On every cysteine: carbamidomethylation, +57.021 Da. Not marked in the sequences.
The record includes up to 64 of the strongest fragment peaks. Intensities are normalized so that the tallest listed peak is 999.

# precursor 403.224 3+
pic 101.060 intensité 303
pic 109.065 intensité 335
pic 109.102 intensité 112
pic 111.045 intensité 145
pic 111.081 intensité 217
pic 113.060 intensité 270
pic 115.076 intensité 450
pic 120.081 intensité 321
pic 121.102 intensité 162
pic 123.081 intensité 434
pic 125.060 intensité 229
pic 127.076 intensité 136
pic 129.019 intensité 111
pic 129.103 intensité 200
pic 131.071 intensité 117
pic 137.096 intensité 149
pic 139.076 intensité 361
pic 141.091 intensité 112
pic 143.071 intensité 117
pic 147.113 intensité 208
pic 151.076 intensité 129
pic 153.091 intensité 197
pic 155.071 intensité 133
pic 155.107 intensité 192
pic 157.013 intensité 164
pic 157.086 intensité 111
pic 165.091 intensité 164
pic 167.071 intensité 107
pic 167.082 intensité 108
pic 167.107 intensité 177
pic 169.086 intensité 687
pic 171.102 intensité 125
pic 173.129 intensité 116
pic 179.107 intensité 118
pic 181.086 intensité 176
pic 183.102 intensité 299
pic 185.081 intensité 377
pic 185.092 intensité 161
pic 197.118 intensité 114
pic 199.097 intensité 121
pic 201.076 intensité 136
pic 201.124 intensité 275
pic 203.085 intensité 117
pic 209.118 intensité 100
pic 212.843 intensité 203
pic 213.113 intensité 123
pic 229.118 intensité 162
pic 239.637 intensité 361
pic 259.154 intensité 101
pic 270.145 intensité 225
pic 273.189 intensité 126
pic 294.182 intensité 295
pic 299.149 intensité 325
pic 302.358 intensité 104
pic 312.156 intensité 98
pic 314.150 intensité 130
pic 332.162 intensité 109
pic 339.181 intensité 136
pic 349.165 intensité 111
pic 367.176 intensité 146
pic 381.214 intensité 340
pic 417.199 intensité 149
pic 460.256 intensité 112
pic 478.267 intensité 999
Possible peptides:
* STVELSIPSFK (prob. 95%)
PTMs: none
Theoretical neutral mass: 1206.6496 Da
Matched intensity: 26%
Bonds covered: 5 of 10
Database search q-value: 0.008
Observed mass: 1206.650 Da
Order not shown by the fragments: S1-E4, L5-I7
What each peak is:
ion	m/z
y1	147.11
y2	294.18
y3	381.21
y4	478.27
y4++	239.64
b4	417.20
y1-H2O	129.10
y4-H2O	460.26
b3-H2O	270.15
internal PSF-H2O	314.15
internal PSF	332.16
imm F	120.08

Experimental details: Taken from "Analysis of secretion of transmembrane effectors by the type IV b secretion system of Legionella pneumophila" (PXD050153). The sample was taken from Legionella pneumophila. Peptides were produced with trypsin as the protease. Which instrument and fragmentation? Q Exactive and HCD.